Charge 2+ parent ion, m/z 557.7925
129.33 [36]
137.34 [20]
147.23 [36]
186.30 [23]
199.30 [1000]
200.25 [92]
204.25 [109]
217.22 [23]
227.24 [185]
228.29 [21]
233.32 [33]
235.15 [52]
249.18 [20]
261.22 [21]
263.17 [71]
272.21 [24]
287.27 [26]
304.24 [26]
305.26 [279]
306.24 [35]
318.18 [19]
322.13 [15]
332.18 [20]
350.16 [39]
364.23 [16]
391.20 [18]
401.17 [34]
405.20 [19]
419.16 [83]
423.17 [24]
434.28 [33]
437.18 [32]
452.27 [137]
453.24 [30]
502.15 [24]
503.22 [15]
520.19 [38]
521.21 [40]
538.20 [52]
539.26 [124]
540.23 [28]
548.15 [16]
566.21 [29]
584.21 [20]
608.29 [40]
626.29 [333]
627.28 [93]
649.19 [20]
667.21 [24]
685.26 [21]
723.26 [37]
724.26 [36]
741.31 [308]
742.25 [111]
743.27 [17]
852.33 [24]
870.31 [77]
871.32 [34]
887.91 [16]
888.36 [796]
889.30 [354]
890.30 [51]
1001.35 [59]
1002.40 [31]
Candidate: LIFDSSFTGK (99%)
Elemental formula: C52H79N11O16
Precursor mass error: -0.2 ppm
Explained intensity: 75%
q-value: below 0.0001
Precursor neutral mass: 1113.570 Da
Peak annotations:
129.33 [36] unknown
137.34 [20] unknown
147.23 [36] y1
186.30 [23] unknown
199.30 [1000] a2
200.25 [92] unknown
204.25 [109] y2
217.22 [23] unknown
227.24 [185] b2
228.29 [21] unknown
233.32 [33] unknown
235.15 [52] unknown
249.18 [20] unknown
261.22 [21] unknown
263.17 [71] unknown
272.21 [24] unknown
287.27 [26] unknown
304.24 [26] unknown
305.26 [279] y3
306.24 [35] unknown
318.18 [19] unknown
322.13 [15] unknown
332.18 [20] unknown
350.16 [39] unknown
364.23 [16] unknown
391.20 [18] unknown
401.17 [34] unknown
405.20 [19] unknown
419.16 [83] unknown
423.17 [24] unknown
434.28 [33] y4-H2O
437.18 [32] unknown
452.27 [137] y4
453.24 [30] y4 isotope
502.15 [24] unknown
503.22 [15] unknown
520.19 [38] unknown
521.21 [40] y5-H2O
538.20 [52] unknown
539.26 [124] y5
540.23 [28] y5 isotope
548.15 [16] unknown
566.21 [29] unknown
584.21 [20] unknown
608.29 [40] y6-H2O
626.29 [333] y6
627.28 [93] y6 isotope
649.19 [20] unknown
667.21 [24] unknown
685.26 [21] unknown
723.26 [37] y7-H2O
724.26 [36] unknown
741.31 [308] y7
742.25 [111] y7 isotope
743.27 [17] unknown
852.33 [24] unknown
870.31 [77] y8-H2O
871.32 [34] unknown
887.91 [16] unknown
888.36 [796] y8
889.30 [354] y8 isotope
890.30 [51] unknown
1001.35 [59] unknown
1002.40 [31] unknown

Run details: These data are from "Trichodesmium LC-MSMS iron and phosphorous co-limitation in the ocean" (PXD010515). The sample was obtained from Trichodesmium erythraeum IMS101. Conditions of this sample: strain: IMS101. Proteins were subjected to digestion with trypsin. Analysis was carried out on Orbitrap Fusion. Fragment m/z values are accurate only to about 0.5.